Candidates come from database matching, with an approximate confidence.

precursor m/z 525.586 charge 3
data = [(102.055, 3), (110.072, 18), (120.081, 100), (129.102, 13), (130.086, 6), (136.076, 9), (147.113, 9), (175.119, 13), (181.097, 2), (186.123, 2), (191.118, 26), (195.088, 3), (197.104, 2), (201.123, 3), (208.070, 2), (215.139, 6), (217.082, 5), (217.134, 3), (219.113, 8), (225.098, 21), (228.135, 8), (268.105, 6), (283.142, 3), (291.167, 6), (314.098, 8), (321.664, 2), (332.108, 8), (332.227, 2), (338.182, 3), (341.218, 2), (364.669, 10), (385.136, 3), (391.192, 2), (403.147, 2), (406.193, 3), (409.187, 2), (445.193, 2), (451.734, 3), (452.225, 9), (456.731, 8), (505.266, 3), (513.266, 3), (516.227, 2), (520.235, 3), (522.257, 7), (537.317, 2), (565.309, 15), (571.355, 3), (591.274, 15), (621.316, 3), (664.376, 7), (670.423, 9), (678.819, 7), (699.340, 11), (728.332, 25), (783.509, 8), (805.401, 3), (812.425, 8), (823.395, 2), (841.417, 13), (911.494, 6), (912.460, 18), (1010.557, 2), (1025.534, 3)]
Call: FADSEIALHAETDR
Estimated confidence: 99%
PTMs: none; Formula: C67H103N19O25; Monoisotopic mass: 1573.7372 Da; Matched intensity: 58%; Bond coverage: 10 of 13; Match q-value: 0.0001; Protein: Beta-catenin-like protein (SHCRBa_008_B11_F_150, A0A059Q2T1); Position in protein: 67-80; Precursor neutral mass: 1573.736 Da; Residues whose order the peaks leave open: F1-A2, S4-E5, T12-D13
Interpreted peaks: 175.119 -> y1, 391.192 -> y3, 520.235 -> y4, 591.274 -> y5, 728.332 -> y6, 364.669 -> y6^2+, 841.417 -> y7, 912.460 -> y8, 456.731 -> y8^2+, 1025.534 -> y9, 513.266 -> y9^2+, 621.316 -> y11^2+, 678.819 -> y12^2+, 219.113 -> b2, 823.395 -> y7-H2O, 191.118 -> a2, 217.082 -> internal SE, 314.098 -> internal DSE-H2O, 332.108 -> internal DSE, 403.147 -> internal ADSE, 445.193 -> internal DSEI, 102.055 -> imm(E), 110.072 -> imm(H), 120.081 -> imm(F)

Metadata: Enzyme used for proteolysis: trypsin. Instrument used: Q Exactive.